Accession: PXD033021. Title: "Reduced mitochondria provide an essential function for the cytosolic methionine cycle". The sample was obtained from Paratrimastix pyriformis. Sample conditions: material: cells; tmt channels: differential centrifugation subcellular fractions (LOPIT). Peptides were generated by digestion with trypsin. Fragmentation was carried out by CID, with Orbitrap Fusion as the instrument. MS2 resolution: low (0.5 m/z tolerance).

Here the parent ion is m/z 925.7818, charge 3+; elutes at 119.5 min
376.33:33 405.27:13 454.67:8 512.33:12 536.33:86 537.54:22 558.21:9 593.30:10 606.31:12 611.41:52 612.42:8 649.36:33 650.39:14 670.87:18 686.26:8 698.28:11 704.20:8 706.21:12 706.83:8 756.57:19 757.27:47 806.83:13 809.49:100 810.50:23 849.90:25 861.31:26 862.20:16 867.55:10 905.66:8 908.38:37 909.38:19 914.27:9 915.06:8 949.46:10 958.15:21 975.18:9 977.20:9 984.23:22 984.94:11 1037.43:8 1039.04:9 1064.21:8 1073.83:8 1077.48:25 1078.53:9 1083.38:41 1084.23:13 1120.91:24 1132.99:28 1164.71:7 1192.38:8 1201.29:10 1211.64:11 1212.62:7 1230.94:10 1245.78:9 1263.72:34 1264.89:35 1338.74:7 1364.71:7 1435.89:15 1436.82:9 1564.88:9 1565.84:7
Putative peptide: ISDPVVSYSESVTAESSEVC(+57.02)LC(+57.02)K(+229.16), probability 99%
Mods: carbamidomethylation on C20, carbamidomethylation on C22 and a TMT 6/10/11-plex tag on K23; Monoisotopic mass: 2774.3193 Da; Bonds covered: 17 of 22; Observed mass: 2774.324 Da
Assigned peaks:
y1: 376.33
y4²⁺: 405.27
b5: 512.33
y2: 536.33
b6-H2O: 593.30
y8²⁺: 606.31
b6: 611.41
b6 isotope: 612.42
y3: 649.36
y3 isotope: 650.39
y9²⁺: 670.87
b7: 698.28
y10²⁺: 706.83
y11²⁺: 757.27
y12²⁺: 806.83
y4: 809.49
y4 isotope: 810.50
y13²⁺: 849.90
b8 or b17-H2O²⁺: 861.31
y14-H2O²⁺: 905.66
y5: 908.38
y5 isotope: 909.38
y15²⁺: 958.15
b19-H2O²⁺: 975.18
b19²⁺: 984.23
y6: 1037.43
b20²⁺: 1064.21
b10: 1077.48
b10 isotope: 1078.53
y17²⁺: 1083.38
b21²⁺: 1120.91
y18²⁺: 1132.99
b11: 1164.71
y8: 1211.64
y8 isotope: 1212.62
y20²⁺: 1230.94
b12: 1263.72
b13: 1364.71
b14: 1435.89
b14 isotope: 1436.82
b15: 1564.88
b15 isotope: 1565.84